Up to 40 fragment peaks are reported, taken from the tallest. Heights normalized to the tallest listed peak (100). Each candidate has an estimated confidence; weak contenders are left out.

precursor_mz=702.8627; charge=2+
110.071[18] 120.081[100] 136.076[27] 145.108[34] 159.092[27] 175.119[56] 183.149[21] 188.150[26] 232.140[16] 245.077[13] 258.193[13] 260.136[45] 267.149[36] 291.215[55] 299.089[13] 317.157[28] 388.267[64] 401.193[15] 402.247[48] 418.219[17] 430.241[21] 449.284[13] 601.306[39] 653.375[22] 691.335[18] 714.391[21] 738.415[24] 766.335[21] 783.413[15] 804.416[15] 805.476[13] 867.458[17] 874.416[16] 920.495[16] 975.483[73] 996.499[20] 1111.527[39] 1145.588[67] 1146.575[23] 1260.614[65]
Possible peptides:
  [iTRAQ4plex]-DGIGNLC[Carbamidomethyl]IWGR: 0.99
Modifications: an iTRAQ 4-plex tag on the N-terminus and carbamidomethylation on C7
Calculated mass: 1403.7102 Da
Mass error: +0.5 ppm
Bond coverage: 9 of 10
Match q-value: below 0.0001
Protein match: long-chain-fatty-acid--CoA ligase (Acsbg3, Q08EE8)
Stretches of unproven order: G4-N5
Marked peaks:
175.119,y1
232.140,y2
418.219,y3
691.335,y5
804.416,y6
975.483,y8
1145.588,y10
260.136,b1
317.157,b2
430.241,b3
601.306,b5
714.391,b6
874.416,b7
401.193,y3-NH3
402.247,a3
159.092,imm(W)
145.108,tag ion

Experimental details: Sample origin: Mus musculus. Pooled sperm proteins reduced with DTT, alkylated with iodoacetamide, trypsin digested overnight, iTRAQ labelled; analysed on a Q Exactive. Conditions of this sample: material: sperm; itraq mix: Cmtm4 knockout and wild type. The digesting enzyme was trypsin. The peptides were measured on Q Exactive.